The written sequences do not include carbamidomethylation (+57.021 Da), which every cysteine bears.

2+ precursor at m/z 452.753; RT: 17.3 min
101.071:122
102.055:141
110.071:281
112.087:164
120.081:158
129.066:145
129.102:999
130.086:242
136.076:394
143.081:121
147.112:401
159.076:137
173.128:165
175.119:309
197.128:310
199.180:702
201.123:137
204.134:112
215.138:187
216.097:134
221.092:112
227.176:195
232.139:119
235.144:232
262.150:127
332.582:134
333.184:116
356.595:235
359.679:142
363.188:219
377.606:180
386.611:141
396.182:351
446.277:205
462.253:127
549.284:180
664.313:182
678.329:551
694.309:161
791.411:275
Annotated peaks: y1-18 at 129.102 | a2 at 199.180 | y6 at 678.329 | y1 at 147.112 | y7 at 791.411 | y1-17 at 130.086 | y3 at 363.188 | b2 at 227.176 | y5 at 549.284 | imm E at 102.055 | y4 at 462.253
Likeliest peptide: ILESVSEK
Assignment confidence: moderate, 70%
Alternative assignments: LLTDSDLK - very low, 25%

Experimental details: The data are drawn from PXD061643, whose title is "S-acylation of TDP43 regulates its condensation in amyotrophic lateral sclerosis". Source organism: Homo sapiens. Sample details: strain: SH-SY5Y; material: cells; genotype: TurboID-TDP43 C244A mutant; extract: streptavidin pull-down. Digestion was done with trypsin. Fragment spectra were generated by HCD and measured on Q Exactive.